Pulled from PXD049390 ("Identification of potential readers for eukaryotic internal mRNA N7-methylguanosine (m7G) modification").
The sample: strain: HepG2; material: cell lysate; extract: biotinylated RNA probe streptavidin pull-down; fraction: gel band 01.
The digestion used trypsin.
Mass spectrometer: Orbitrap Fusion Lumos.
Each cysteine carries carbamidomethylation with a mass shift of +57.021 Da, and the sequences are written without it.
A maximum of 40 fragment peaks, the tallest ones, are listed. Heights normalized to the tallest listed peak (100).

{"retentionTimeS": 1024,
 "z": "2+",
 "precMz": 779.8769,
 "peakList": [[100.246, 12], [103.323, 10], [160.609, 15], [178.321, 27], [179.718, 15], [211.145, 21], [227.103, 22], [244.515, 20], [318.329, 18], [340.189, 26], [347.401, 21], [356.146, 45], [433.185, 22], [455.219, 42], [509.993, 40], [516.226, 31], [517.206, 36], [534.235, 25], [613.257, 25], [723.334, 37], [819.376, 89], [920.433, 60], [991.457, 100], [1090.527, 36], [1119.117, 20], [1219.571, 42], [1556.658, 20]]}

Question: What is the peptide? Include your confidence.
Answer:
1) LPEEVATPTTDEEK (0.99)

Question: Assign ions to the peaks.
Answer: 819.38 (y7); 920.43 (y8); 991.46 (y9); 1090.53 (y10); 1219.57 (y11); 723.33 (y13++); 211.15 (b2); 340.19 (b3); 227.10 (int(PE)); 356.15 (int(PEE)); 455.22 (int(PEEV))

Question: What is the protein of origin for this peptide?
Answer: DNA-directed RNA polymerase I subunit RPA1 (POLR1A, O95602), residues 351 to 364.